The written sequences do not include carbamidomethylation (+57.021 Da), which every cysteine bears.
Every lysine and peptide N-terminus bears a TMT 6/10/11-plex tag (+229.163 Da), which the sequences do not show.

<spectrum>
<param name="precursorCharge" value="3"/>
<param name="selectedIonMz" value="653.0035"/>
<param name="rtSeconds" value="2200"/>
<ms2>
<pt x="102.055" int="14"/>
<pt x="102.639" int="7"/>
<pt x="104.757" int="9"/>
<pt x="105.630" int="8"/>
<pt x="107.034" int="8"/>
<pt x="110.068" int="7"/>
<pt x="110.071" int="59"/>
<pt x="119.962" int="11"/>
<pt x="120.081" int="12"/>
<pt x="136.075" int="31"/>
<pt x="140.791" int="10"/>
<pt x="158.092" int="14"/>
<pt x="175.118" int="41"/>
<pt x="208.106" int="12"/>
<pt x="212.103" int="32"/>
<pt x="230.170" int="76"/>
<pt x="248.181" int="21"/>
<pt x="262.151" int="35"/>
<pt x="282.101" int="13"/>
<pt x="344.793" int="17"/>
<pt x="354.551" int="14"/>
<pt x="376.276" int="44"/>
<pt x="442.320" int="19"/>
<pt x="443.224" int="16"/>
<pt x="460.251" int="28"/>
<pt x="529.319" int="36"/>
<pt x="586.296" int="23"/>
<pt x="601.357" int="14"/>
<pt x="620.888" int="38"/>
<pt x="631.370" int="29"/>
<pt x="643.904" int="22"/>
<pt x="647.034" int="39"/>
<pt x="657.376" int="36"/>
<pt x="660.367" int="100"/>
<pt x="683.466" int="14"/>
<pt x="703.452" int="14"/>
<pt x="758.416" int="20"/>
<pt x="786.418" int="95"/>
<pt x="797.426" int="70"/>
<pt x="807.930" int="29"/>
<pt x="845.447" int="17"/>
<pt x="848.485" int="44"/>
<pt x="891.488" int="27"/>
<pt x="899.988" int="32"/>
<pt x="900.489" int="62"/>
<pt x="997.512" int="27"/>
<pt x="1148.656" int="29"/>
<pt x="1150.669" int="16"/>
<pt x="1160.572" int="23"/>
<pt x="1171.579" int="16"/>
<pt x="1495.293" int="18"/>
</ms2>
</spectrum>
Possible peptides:
#1 ALN[Deamidated]GAEPNYHSLPSTR: 98%
PTMs: deamidation on N3
Precursor mass error: -0.9 ppm
Explained intensity: 51%
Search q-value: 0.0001
Protein match: Ragulator complex protein LAMTOR1 (LAMTOR1, A0ABI8A7S9)
Taxon: Felis catus
Order taken from the database: A1-N3, G4-A5, P7-N8, S11-L12, P13-T15
Peak identities:
y6+ 660.367
b6+ 786.418
intact tag 230.170
y7+ 797.426
imm. H 110.071
y1+ 175.118
b3+ 529.319
b5+ 657.376
internal PN 212.103
imm. Y 136.075
y4+ 460.251
b8+ 997.512
y10++ 586.296
b9+ 1160.572
y10+ 1171.579
y4-NH3+ 443.224
y1-NH3+ 158.092
imm. E 102.055

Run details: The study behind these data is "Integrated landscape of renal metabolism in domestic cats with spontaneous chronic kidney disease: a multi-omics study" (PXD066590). The sample comes from Felis catus. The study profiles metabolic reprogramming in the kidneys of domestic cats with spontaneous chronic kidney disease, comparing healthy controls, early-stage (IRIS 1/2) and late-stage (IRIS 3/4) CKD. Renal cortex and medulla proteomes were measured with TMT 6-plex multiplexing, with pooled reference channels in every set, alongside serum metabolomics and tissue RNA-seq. Conditions of this sample: material: kidney medulla. Proteins were digested with trypsin. Instrument used: Orbitrap Fusion Lumos.